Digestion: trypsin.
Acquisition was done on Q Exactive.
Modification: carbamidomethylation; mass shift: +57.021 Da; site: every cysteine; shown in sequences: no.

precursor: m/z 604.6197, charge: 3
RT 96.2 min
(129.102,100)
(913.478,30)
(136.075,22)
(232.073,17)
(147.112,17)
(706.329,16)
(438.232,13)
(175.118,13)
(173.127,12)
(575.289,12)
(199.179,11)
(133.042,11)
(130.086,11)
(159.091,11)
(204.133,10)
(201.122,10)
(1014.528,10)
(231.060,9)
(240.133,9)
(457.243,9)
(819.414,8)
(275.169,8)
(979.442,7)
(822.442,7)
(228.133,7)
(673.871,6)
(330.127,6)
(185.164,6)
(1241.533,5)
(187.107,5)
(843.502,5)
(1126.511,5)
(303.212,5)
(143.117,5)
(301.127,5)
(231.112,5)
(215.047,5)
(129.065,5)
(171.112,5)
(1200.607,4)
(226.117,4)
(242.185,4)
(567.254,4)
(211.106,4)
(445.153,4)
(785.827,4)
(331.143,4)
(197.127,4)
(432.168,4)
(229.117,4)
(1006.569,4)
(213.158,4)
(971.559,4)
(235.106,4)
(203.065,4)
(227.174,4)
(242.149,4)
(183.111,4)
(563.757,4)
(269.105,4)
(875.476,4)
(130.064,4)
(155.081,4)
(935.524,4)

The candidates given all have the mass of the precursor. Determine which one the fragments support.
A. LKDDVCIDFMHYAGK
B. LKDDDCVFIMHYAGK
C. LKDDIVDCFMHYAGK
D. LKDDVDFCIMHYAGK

D, namely LKDDVDFCIMHYAGK.

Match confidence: firm, 99%
Fragment annotation: 129.102: y1-18 | 130.086: y1-17 | 133.042: imm. C(cam) | 136.075: imm. Y | 147.112: y1 | 187.107: y2-17 | 204.133: y2 | 211.106: y4-17^2+ | 242.185: b2 | 275.169: y3 | 330.127: int. DDV | 432.168: int. MHY | 438.232: y4 | 445.153: int. DDVD | 563.757: y9^2+ | 575.289: y5 | 706.329: y6 | 785.827: y13^2+ | 819.414: y7 | 979.442: y8 | 1126.511: y9 | 1241.533: y10
Another precursor seems to contribute: ACVLGLWTPQQAEGKR/3 at m/z 605.32, with 175.118: y1 | 232.073: b2 | 303.212: y2 | 331.143: b3 | 913.478: y8 | 1014.528: y9 | 1200.607: y10